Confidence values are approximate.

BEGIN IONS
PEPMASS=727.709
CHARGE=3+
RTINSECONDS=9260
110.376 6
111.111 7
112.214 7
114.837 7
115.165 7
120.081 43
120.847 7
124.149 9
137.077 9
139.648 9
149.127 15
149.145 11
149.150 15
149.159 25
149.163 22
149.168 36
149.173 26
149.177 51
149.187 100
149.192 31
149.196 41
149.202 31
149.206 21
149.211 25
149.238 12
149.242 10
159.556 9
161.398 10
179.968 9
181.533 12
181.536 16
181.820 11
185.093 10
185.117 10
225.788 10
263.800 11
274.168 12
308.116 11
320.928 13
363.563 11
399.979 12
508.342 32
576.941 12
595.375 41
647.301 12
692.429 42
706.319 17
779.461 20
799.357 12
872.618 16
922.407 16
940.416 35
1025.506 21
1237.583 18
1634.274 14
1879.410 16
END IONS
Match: (+42.01)-AERGYSFSLTTFSPSGK(+304.21) (prob. 90%)
Modifications: acetylation on the N-terminus and a TMTpro tag on K17
Molecular formula: C92[13C]7H150N22[15N]2O31
Intensity explained: 24%
Cleavages seen: 6 of 16
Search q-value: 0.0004
From protein: Proteasome subunit alpha type-2 (Psma2, P49722)
Residues: 2-18
Species: Mus musculus
Assigned peaks: {"immonium F": 120.081, "y2": 508.342, "y3": 595.375, "y4": 692.429, "b6": 706.319, "y5": 779.461, "b8-18": 922.407, "b8": 940.416, "b11-18": 1237.583}

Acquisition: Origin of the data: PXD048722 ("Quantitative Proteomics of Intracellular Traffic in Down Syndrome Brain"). Species of origin: Mus musculus. Cortex synaptic (Triton-insoluble) fraction; urea/thiourea extraction, barocycler trypsin digestion, TMTpro 16plex labelling, high-pH reversed-phase fractionation with concatenation; nanoLC C18 on Orbitrap Eclipse with FAIMS (CV -45/-60/-75), HCD MS2. Sample conditions: strain: Ts65Dn x B6C3F1 offspring; material: cerebral cortex synaptic fraction; extract: Triton-insoluble synaptic fraction. The digest was prepared with trypsin.